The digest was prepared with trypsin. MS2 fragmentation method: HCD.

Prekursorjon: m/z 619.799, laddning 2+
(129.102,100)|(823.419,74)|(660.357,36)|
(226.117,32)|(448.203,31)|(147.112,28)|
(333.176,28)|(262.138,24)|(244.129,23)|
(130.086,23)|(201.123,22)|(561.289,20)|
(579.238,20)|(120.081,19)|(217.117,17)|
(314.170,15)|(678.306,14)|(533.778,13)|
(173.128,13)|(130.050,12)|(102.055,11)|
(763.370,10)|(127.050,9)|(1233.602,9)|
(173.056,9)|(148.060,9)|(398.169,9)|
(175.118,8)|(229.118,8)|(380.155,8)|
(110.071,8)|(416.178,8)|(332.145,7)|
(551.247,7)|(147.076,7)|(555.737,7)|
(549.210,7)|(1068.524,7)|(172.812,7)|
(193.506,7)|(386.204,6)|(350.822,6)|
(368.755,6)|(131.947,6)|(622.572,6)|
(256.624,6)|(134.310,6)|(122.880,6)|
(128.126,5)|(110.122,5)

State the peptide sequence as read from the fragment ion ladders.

The precursor sits at m/z 619.799 with charge 2+, so the neutral mass is 1237.583 Da.

y ladder, starting at 19.018 for water plus a proton, read from the C-terminus:
y1 147.112: +128.094 = K
y2 262.138: +115.026 = D
y3 333.176: +71.038 = A
y4 448.203: +115.027 = D
y5 561.289: +113.086 = L/I
y6 660.357: +99.068 = V
y7 823.419: +163.062 = Y
From the end of the y ladder to the whole peptide (MH+): 415.17 = residues left unassigned

Take a proton (1.007) as the start and read the b series from the N-terminus:
b2 173.056: +172.049 = maybe D + G; order not shown
b4 416.178: +243.122 = maybe D + K, or R + S; order not shown
b5 579.238: +163.060 = Y
b6 678.306: +99.068 = V

That gives [gap 172.049][gap 243.122]YVLDADK; these steps do not settle the rest. L is written for L/I.

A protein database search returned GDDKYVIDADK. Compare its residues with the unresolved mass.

GD accounts for the 172.049 gap (calc. 172.048).
DK accounts for the 243.122 gap (calc. 243.122).
Peptide mass: 1237.583 Da (calculated).

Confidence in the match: confident, 99%
Explained peaks: {"y1": 147.112, "y2": 262.138, "y3": 333.176, "y4": 448.203, "y5": 561.289, "y6": 660.357, "y7": 823.419, "y9^2": 533.778, "b2": 173.056, "b4": 416.178, "b5": 579.238, "b6": 678.306, "y1-H2O": 129.102, "y1-NH3": 130.086, "y2-H2O": 244.129, "b4-H2O": 398.169, "a5": 551.247, "ID-CO internal": 201.123, "ID internal": 229.118}